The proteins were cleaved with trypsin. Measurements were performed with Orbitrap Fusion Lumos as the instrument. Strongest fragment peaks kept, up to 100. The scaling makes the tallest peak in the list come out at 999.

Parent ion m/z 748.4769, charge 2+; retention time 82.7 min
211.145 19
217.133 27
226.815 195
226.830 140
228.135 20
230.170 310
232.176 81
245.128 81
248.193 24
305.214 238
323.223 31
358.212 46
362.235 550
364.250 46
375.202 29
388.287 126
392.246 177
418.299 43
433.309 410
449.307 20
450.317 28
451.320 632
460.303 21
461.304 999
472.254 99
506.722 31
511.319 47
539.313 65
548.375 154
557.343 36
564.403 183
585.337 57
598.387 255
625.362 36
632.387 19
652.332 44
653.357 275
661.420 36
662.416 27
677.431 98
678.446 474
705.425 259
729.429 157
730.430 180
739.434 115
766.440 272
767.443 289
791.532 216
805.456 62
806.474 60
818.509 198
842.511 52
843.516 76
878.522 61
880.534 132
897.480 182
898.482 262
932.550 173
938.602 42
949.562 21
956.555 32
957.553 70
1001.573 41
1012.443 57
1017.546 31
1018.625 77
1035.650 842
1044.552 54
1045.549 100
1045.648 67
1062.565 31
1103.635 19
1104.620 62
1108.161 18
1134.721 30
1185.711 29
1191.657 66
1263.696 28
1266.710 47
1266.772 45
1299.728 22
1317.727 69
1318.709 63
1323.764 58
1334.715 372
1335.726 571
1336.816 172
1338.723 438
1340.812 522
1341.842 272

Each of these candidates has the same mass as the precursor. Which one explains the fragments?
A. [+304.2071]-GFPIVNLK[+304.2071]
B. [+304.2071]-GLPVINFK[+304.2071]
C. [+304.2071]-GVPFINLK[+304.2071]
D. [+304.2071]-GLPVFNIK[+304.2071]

C: [+304.2071]-GVPFINLK[+304.2071]. The b and y ions that match come to 8 for A, 6 for B, 12 for C and 9 for D.

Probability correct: 99%
Annotated peaks: 305.214 whole tag, 358.212 int PFI, 362.235 b1, 375.202 int FIN, 433.309 a2, 451.320 y1, 461.304 b2, 472.254 int PFIN, 564.403 y2, 585.337 int PFINL, 661.420 y3-17, 677.431 a4, 678.446 y3, 705.425 b4, 791.532 y4, 818.509 b5, 932.550 b6, 938.602 y5, 1018.625 y6-17, 1035.650 y6, 1134.721 y7
Apparently also in the isolation window: [+304.2071]-SFNLMFK[+304.2071], 2+, precursor 747.93. Ions: 539.313 b2, 598.387 y2, 653.357 b3, 729.429 y3, 766.440 b4, 842.511 y4, 897.480 b5, 956.555 y5, 1044.552 b6